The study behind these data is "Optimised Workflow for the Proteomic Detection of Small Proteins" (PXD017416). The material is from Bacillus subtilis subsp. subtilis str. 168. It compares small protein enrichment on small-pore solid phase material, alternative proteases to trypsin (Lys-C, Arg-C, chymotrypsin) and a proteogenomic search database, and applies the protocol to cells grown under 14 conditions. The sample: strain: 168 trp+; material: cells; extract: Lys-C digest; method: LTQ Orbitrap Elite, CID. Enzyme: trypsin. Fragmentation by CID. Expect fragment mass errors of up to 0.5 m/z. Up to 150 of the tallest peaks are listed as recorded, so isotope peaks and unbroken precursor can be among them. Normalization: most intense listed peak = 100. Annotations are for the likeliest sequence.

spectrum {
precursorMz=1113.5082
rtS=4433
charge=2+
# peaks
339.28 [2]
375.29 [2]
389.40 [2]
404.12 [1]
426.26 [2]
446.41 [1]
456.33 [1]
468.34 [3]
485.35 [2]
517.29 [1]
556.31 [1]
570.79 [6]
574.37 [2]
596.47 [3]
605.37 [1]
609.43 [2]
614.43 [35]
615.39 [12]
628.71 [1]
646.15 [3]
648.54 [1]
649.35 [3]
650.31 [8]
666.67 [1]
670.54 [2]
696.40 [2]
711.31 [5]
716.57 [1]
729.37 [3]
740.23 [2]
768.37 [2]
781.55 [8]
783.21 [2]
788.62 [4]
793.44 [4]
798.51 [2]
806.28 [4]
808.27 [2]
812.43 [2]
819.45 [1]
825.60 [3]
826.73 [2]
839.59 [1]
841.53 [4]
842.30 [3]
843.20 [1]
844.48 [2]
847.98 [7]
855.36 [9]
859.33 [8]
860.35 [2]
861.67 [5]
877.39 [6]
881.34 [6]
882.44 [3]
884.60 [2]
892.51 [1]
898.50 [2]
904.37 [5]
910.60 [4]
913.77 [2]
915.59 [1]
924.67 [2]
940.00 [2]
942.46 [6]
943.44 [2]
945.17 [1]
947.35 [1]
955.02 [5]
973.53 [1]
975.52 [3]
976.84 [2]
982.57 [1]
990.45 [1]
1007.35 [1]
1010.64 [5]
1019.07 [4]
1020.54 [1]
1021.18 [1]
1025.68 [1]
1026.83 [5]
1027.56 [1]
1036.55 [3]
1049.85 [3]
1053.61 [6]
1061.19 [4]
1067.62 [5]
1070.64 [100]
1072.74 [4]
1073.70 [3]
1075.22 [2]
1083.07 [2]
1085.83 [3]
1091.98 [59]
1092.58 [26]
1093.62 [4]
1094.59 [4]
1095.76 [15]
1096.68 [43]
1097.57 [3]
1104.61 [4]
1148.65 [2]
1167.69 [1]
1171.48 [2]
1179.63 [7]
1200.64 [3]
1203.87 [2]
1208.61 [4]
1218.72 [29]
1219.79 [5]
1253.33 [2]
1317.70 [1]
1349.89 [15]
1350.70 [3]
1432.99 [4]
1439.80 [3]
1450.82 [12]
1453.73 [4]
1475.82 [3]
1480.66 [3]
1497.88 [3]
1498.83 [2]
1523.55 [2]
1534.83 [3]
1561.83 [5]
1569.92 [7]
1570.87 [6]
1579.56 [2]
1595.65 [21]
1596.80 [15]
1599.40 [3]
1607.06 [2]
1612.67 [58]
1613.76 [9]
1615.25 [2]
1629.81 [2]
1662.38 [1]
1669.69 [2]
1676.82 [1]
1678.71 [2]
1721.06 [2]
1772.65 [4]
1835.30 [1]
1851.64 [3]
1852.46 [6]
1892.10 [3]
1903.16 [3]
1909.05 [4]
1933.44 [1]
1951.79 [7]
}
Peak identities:
ion	m/z
y6	614.43
y7 +D	729.37
y11	1218.72
y12 +M	1349.89
y13 +T	1450.82
b7	877.39
b13	1612.67
b14++ +P	855.36
y6-H2O	596.47
y11-H2O	1200.64
y14-NH3	1561.83
b7-H2O	859.33
b12-NH3	1480.66
b13-NH3	1595.65
y6 isotope	615.39
y11 isotope	1219.79
y12 isotope	1350.70
b13-NH3 isotope	1596.80
b13 isotope	1613.76
Peptide call: (carb)-METNEQTMPTKYDPAAVEK (0.80)
Observed mass: 2225.002 Da